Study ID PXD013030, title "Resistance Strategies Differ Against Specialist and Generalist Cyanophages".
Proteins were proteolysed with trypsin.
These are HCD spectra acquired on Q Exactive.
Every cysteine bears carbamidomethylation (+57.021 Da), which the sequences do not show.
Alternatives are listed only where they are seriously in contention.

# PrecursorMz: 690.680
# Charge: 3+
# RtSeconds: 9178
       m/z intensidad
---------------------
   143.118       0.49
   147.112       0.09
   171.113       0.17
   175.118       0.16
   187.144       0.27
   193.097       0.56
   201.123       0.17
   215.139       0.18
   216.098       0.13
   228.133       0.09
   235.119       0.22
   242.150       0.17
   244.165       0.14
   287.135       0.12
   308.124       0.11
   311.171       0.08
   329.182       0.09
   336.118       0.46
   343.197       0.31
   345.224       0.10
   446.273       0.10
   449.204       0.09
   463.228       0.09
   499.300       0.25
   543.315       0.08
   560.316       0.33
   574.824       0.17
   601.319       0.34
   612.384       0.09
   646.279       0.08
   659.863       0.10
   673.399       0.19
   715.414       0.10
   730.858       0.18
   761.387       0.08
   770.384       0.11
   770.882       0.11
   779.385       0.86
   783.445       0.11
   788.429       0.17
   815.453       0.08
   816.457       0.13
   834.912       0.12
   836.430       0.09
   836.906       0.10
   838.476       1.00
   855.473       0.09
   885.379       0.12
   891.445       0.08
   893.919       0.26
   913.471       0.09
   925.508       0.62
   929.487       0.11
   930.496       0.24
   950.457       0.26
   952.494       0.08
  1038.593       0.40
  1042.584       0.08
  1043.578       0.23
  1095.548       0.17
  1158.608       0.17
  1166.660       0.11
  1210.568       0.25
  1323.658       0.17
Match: GLINDPHLDGSYDINTGLR
Confidence: 0.99
PTMs: none; Explained intensity: 35%; Backbone bonds with an ion: 14 of 18; Residues the ladder does not order: G1-L2, G10-Y12, G17-L18
Fragment assignments:
175.118: y1
345.224: y3
446.273: y4
560.316: y5
673.399: y6
788.429: y7
1095.548: y10
1210.568: y11
1323.658: y12
730.858: y13^2
779.385: y14^2
836.906: y15^2
893.919: y16^2
950.457: y17^2
171.113: b2
770.384: y14-H2O^2
770.882: y14-NH3^2
143.118: a2
308.124: internal GSY
311.171: internal INT-H2O
329.182: internal INT
463.228: internal DPHL
Likely also present: TLQLSPELPLNR, charge 2, m/z 690.90; its peaks: b2 215.139, b3 343.197, y4 499.300, b5 543.315, y5 612.384, y7 838.476, y8 925.508, y9 1038.593, y10 1166.660